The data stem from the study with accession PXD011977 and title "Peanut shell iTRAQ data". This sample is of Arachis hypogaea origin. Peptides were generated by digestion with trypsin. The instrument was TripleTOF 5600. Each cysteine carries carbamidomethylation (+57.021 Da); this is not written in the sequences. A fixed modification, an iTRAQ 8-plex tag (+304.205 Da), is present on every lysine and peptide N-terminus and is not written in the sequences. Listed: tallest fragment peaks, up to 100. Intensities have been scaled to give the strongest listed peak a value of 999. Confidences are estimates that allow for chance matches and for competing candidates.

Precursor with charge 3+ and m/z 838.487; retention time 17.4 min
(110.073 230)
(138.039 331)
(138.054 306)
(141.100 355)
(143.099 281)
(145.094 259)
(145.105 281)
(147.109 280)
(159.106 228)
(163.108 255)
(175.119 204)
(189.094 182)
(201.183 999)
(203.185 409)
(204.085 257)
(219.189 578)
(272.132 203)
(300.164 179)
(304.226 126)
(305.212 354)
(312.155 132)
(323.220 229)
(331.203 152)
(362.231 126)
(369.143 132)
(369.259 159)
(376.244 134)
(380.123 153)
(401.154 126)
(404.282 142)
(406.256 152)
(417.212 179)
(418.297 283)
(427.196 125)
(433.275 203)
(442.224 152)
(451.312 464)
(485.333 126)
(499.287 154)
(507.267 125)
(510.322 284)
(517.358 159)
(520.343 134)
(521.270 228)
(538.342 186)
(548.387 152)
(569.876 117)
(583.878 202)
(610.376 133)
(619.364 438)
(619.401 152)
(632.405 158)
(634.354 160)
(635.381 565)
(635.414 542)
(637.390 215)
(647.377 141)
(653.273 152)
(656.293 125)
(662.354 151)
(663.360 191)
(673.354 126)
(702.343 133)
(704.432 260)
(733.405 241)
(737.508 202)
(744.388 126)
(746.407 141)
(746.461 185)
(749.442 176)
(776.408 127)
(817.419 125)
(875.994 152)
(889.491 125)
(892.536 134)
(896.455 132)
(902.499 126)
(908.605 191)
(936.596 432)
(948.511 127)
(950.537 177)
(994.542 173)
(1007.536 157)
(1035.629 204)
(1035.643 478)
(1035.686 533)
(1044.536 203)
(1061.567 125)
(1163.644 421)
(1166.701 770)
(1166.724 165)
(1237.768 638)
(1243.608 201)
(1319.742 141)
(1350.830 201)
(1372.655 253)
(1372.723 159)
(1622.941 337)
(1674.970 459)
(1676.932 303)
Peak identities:
  451.312 y1
  538.342 y2
  635.414 y3
  1007.536 y6
  1163.644 y8
  737.508 b1
  369.259 b1++
  936.596 b3
  1035.686 b4
  1166.724 b5
  1237.768 b6
  1350.830 b7
  704.432 b8++
  875.994 b11++
  520.343 y2-H2O
  610.376 b6-H2O++
  908.605 a3
  305.212 intact tag
Likeliest peptide: KQAVMAIGVDEQPSK
Confidence: almost certain
Other contenders: none
Elemental formula: C89[13C]21H189N28[15N]3O32S; Bond coverage: 12 of 14; Measured neutral mass: 2512.439 Da; Residues whose order the peaks leave open: Q2-A3, D10-E11